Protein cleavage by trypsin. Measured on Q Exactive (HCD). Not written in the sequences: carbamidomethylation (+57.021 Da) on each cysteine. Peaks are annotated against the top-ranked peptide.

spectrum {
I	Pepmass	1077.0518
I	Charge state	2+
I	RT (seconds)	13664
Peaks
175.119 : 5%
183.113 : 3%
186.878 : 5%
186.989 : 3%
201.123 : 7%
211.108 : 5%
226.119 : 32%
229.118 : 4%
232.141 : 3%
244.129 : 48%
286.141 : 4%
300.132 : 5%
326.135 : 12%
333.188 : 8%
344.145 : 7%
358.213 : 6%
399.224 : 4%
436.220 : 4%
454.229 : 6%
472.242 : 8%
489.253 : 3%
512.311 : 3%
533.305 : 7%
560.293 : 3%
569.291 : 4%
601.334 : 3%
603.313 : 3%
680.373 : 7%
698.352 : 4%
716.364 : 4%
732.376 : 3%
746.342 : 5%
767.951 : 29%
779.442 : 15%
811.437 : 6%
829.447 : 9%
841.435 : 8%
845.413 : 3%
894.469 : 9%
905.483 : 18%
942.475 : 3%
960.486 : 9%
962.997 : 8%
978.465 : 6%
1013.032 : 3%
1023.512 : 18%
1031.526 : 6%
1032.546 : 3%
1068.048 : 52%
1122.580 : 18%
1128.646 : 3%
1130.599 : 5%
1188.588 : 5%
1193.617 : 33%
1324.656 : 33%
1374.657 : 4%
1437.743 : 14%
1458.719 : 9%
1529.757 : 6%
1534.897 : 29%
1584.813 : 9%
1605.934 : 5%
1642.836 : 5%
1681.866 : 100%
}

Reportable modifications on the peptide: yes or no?
Modifications to report: none.

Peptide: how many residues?
It has 19 residues.

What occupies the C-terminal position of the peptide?
That is arginine (R).

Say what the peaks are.
175.119 y1
232.141 y2
333.188 y3
533.305 y5
680.373 y6
779.442 y7
894.469 y8
1023.512 y9
1122.580 y10
1193.617 y11
1324.656 y12
1437.743 y13
1584.813 y14
1681.866 y15
841.435 y15^2
905.483 y16^2
962.997 y17^2
229.118 b2
344.145 b3
472.242 b4
569.291 b5
716.364 b6
829.447 b7
960.486 b8
1031.526 b9
1130.599 b10
1374.657 b12
211.108 b2-18
326.135 b3-18
454.229 b4-18
698.352 b6-18
811.437 b7-18
942.475 b8-18
845.413 b15-18^2
201.123 a2
1068.048 prec-18^2
244.129 int DK
358.213 int PFL
489.253 int PFLM
560.293 int PFLMA

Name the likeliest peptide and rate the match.
1. EVDKPFLMAVEDVFSITGR, 99%